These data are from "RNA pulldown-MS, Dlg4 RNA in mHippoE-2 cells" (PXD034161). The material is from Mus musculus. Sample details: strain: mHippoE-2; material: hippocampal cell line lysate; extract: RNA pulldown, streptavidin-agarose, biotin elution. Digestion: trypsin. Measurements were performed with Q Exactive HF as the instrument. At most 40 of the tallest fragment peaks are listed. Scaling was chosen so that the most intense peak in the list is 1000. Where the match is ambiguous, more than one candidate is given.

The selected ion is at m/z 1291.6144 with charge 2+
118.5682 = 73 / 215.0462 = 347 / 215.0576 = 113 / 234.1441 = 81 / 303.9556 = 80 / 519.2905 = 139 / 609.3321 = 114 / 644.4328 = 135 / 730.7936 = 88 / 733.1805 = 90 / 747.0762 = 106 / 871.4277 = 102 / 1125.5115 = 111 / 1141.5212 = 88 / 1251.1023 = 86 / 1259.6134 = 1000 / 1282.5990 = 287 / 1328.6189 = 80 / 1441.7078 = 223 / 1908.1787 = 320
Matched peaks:
1259.61 parent-CH4SO++
1282.60 parent-H2O++
1441.71 b12
519.29 y4
609.33 b5
1125.51 b19++
871.43 b7
1141.52 y10
234.14 y2
1328.62 b11
Proposed peptide: IKETHFDTQNNISTM[Oxidation]SAEWVSK (0.90)
Modifications: oxidation on M15; Precursor error: +0.9 ppm; Intensity explained: 61%; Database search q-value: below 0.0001; Protein match: ATP-dependent DNA/RNA helicase DHX36 (Dhx36, Q8VHK9); Observed mass: 2581.214 Da